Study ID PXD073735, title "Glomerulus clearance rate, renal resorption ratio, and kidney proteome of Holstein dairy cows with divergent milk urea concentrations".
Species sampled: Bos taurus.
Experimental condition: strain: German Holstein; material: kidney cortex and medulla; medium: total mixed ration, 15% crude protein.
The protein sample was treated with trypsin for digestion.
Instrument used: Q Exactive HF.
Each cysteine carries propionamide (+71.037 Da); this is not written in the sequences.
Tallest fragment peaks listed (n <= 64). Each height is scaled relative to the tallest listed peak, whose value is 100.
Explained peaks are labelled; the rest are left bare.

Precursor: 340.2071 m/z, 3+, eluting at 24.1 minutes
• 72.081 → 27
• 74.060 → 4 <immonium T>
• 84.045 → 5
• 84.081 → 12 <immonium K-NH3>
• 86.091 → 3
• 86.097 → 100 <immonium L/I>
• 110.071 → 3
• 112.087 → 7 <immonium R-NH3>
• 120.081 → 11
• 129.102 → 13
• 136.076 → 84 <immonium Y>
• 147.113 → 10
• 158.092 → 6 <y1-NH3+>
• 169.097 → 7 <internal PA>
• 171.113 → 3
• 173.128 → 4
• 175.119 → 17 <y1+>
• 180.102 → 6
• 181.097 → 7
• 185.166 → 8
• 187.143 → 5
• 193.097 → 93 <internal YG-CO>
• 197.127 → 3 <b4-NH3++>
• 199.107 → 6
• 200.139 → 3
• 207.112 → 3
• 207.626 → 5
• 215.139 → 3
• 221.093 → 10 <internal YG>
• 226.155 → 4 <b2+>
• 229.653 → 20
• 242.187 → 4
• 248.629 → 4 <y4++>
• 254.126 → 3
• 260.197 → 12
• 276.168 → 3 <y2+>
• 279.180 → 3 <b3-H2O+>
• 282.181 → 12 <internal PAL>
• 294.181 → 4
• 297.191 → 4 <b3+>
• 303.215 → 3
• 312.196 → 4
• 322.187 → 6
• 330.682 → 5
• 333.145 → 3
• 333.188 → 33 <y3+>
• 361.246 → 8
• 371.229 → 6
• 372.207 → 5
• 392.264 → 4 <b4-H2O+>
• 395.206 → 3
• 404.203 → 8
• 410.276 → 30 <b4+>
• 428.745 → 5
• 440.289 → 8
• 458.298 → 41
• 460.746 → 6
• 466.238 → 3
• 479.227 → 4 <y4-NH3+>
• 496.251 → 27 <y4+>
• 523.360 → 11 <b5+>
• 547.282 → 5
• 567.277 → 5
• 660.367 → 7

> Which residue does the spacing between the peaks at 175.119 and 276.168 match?
The gap amounts to 101.049; the matching residue is threonine (T) at residue mass 101.048.

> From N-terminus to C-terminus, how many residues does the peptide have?
Residues: 9.

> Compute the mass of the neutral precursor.
In daltons, 1017.599, from (m/z − 1.00728) × 3.

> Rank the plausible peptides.
KPALIYGTR 99%

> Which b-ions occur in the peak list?
b2, b3, b4 and b5.

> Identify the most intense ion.
Identity of m/z 86.097: immonium L/I - the immonium ion of leucine or isoleucine.

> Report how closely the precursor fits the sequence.
Calc. m/z 340.2063, error +2.3 ppm.